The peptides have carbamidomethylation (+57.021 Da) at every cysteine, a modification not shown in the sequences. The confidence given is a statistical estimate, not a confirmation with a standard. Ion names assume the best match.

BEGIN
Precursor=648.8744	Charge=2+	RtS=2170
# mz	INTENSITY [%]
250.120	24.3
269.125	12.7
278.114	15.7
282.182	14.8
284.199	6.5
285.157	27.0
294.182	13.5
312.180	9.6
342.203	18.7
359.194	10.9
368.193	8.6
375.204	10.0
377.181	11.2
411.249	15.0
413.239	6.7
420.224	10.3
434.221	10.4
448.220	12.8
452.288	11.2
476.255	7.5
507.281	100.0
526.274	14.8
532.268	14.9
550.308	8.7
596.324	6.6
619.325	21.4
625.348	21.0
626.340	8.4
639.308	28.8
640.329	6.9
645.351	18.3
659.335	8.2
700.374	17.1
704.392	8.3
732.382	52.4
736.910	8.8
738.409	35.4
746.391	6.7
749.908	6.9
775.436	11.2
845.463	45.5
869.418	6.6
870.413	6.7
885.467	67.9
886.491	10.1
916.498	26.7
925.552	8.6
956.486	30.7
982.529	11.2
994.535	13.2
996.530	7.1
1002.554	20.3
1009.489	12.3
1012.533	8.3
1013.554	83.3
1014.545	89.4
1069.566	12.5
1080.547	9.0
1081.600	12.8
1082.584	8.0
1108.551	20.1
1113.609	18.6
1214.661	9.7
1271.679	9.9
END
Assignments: int. LPA 282.18; b3 284.20; b5 452.29; y9^2+ 507.28; y4 532.27; y5 645.35; y6 732.38; y7 845.46; y8 916.50; y9-NH3 996.53; y9 1013.55
Rank 1: LGLPALSINWGR
Probability correct: 99%
Mods: none
Formula: C60H97N17O15
Theoretical neutral mass: 1295.7350 Da
Intensity explained: 31%
Bond coverage: 6 of 11
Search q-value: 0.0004
Species: Myxococcus xanthus
Precursor neutral mass: 1295.734 Da
Order taken from the database: L1-L3, N9-R12

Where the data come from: The sample under study is from Myxococcus xanthus DK 1622. Conditions of this sample: strain: DK1622 background; material: cells. Enzyme used for proteolysis: trypsin. Data were collected with HCD fragmentation on Orbitrap Exploris 480.